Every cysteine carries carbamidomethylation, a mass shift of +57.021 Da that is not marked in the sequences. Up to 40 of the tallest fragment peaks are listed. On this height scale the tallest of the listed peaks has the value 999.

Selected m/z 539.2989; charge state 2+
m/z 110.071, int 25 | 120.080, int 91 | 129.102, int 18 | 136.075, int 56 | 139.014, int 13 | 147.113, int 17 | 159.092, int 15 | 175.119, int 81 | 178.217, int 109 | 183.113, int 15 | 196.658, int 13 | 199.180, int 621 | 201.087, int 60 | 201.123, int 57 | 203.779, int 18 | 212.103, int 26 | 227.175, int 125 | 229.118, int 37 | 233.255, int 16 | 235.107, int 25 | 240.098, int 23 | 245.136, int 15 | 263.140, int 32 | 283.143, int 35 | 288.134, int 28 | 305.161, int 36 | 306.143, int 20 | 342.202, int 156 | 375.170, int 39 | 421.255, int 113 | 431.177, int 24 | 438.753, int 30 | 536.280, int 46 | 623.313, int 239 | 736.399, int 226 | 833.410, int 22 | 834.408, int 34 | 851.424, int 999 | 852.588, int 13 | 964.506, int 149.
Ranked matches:
* IIDISDVFR: near certain, 99%
Formula: C49H80N12O15
Bond coverage: 7 of 8
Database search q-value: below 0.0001
From protein: Aspartate--tRNA ligase, mitochondrial (DARS2, Q6PI48)
Protein positions: 341-349
Protein's organism: Homo sapiens
Neutral mass: 1076.583 Da
Order taken from the database: V7-F8
Annotated peaks: 120.080: imm F; 175.119: y1; 183.113: int IS-H2O; 199.180: a2; 201.123: int IS; 227.175: b2; 229.118: int ID; 305.161: y2-NH3; 342.202: b3; 421.255: y3; 431.177: int DISD; 536.280: y4; 623.313: y5; 736.399: y6; 833.410: y7-H2O; 851.424: y7; 964.506: y8

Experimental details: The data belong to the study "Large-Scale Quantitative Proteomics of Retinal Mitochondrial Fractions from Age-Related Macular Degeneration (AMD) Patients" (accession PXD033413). Biological source: Homo sapiens. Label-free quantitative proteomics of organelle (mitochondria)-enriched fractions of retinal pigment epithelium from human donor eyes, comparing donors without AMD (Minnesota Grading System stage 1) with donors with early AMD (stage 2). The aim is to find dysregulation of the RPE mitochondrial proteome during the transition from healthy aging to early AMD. The digesting enzyme was trypsin. Measurements were performed with Orbitrap Fusion Lumos as the instrument.